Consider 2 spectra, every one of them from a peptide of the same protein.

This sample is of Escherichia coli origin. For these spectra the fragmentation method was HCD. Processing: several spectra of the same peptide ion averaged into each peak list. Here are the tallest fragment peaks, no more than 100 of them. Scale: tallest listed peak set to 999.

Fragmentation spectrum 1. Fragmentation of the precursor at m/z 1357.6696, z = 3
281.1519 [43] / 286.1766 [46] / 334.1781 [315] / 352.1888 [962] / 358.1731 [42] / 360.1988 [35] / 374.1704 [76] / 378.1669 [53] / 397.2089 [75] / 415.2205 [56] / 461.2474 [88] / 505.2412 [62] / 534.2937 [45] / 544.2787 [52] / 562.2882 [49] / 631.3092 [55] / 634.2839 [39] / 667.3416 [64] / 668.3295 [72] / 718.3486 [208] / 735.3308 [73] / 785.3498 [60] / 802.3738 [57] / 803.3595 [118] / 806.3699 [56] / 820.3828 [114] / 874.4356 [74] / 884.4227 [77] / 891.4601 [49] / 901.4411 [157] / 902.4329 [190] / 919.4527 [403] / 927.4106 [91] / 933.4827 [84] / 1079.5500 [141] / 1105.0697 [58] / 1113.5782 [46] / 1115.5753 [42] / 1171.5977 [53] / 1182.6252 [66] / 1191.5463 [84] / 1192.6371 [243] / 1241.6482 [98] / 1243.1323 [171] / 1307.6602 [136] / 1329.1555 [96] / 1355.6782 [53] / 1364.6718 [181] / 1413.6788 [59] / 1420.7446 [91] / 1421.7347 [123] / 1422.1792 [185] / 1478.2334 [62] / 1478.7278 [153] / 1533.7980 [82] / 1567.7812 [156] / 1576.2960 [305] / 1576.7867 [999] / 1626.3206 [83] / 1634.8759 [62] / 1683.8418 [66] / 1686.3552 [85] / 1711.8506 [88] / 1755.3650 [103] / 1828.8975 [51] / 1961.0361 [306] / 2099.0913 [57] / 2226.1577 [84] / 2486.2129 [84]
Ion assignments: 360.20 is y3, 461.25 is y4, 718.35 is y6, 1079.55 is y9, 1192.64 is y10, 1307.66 is y11, 1420.74 is y12, 1634.88 is y14, 1961.04 is y17, 2226.16 is y19, 1113.58 is y19^2+, 1243.13 is y22^2+, 1329.16 is y24^2+, 1364.67 is y25^2+, 1422.18 is y26^2+, 1478.73 is y27^2+, 1576.79 is y29^2+, 1626.32 is y30^2+, 1711.85 is y32^2+, 1755.37 is y33^2+, 1828.90 is y34^2+, 286.18 is b3, 415.22 is b4, 562.29 is b5, 820.38 is b8, 919.45 is b9, 1115.58 is b11, 1105.07 is y19-NH3^2+, 1567.78 is y29-H2O^2+, 397.21 is b4-H2O, 544.28 is b5-H2O, 631.31 is b6-H2O, 802.37 is b8-H2O, 803.36 is b8-NH3, 901.44 is b9-H2O, 902.43 is b9-NH3, 534.29 is a5, 891.46 is a9, 358.17 is int(SGNV), 378.17 is int(TEF), 1421.73 is y12 13C
Matches:
  LATEFSGNVPVLN(+0.98)AGDGSN(+0.98)QHPTQTLLDLFTIQETQGR, probability 99%

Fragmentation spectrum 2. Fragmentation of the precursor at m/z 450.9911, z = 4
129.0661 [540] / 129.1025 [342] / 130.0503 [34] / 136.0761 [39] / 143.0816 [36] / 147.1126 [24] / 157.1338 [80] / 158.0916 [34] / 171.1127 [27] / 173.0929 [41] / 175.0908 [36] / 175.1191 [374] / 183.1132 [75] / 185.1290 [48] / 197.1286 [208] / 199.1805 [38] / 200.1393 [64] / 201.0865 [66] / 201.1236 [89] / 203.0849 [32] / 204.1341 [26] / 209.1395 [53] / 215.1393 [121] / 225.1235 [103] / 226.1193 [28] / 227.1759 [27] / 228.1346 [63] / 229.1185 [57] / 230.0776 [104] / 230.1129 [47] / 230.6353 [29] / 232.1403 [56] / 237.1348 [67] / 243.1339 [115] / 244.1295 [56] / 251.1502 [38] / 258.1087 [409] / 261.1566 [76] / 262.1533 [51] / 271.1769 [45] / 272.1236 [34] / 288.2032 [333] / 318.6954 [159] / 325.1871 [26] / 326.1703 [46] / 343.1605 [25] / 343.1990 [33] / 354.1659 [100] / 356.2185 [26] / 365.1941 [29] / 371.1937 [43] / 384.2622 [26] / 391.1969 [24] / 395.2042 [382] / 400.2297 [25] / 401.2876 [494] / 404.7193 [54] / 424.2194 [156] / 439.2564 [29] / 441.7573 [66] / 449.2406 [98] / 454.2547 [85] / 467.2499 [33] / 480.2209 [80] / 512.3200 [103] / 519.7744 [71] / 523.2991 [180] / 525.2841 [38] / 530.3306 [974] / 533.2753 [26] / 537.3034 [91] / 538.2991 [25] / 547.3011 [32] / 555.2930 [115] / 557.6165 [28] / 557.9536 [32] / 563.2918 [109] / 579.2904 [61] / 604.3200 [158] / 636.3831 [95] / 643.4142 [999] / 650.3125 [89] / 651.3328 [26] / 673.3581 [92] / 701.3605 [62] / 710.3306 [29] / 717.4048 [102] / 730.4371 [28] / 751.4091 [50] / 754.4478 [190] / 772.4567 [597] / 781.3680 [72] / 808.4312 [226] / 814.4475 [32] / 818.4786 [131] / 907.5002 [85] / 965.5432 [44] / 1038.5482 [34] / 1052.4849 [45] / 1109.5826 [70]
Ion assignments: 175.12 is y1, 232.14 is y2, 395.20 is y3, 523.30 is y4, 262.15 is y4^2+, 636.38 is y5, 318.70 is y5^2+, 751.41 is y6, 808.43 is y7, 404.72 is y7^2+, 907.50 is y8, 454.25 is y8^2+, 1038.55 is y9, 519.77 is y9^2+, 1109.58 is y10, 555.29 is y10^2+, 673.36 is y12^2+, 449.24 is y12^3+, 563.29 is y15^3+, 229.12 is b2, 343.16 is b3, 158.09 is y1-NH3, 201.12 is a2, 272.12 is int(VGD), 365.19 is int(NLH), 480.22 is int(DNLH), 136.08 is Y immonium
Matches:
  LDNLHVAMVGDLKYGR, probability 99%

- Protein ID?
  Aspartate carbamoyltransferase catalytic subunit (pyrB, P0A786).

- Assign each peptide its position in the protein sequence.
  LATEFSGNVPVLNAGDGSNQHPTQTLLDLFTIQETQGR (115-152), LDNLHVAMVGDLKYGR (153-168).

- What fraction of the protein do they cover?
  17% (54 of 311 residues).